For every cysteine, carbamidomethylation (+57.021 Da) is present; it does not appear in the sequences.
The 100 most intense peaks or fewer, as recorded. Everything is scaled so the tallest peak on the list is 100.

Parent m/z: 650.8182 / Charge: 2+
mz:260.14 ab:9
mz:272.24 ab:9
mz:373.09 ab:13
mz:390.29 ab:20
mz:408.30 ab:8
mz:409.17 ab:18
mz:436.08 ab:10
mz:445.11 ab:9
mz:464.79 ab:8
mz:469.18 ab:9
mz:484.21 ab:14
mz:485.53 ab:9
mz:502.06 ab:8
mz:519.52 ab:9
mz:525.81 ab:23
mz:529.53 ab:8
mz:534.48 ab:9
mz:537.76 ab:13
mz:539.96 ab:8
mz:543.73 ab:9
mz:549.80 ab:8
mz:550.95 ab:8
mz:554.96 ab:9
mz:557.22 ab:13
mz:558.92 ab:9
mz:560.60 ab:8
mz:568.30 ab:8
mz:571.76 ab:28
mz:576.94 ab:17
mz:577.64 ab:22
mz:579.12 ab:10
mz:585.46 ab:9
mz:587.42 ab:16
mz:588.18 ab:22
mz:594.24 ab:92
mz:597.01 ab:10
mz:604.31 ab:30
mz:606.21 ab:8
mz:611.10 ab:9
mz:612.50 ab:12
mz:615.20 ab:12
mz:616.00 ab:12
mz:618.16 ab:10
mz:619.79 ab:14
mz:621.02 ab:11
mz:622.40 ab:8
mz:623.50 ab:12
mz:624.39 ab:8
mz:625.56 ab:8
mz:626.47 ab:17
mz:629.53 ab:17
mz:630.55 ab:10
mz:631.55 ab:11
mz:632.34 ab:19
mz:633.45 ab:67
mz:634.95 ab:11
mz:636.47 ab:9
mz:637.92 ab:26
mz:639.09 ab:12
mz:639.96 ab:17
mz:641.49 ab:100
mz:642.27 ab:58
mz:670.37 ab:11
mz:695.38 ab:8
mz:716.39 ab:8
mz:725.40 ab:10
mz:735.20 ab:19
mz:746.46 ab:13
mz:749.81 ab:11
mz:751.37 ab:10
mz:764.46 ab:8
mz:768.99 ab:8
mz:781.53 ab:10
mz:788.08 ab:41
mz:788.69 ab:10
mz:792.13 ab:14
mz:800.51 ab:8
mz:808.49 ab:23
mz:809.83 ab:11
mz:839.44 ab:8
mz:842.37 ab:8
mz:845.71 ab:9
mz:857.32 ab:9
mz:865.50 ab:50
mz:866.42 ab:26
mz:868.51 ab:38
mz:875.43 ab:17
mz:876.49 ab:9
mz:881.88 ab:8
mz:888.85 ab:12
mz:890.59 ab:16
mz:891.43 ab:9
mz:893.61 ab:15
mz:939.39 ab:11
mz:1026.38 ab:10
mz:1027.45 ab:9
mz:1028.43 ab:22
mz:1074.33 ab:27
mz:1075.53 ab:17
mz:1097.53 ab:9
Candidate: SAGGYGGFTITNR
Probability correct: 0.99
Competing matches: n/a
Theoretical neutral mass: 1299.6208 Da
Error: +0.8 ppm
Backbone bonds with an ion: 5 of 12
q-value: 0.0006
From protein: Monocopper oxidase-like protein SKU5 (KP509_02G106600, A0A8T2VHH8)
Protein positions: 131-143
Precursor neutral mass: 1299.622 Da
Assignments:
| m/z | ion |
|---|---|
| 390.29 | y3+ |
| 604.31 | y5+ |
| 751.37 | y6+ |
| 808.49 | y7+ |
| 865.50 | y8+ |
| 641.49 | p-H2O++ |
| 866.42 | y8+ M+1 |

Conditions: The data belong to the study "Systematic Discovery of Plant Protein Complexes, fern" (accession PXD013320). Sample organism: Ceratopteris richardii. Conditions of this sample: run type: fraction series; material: frond extract; extract: native extract, size exclusion chromatography. The digesting enzyme was trypsin. Acquired on Orbitrap Fusion. Expect fragment mass errors of up to 0.5 m/z.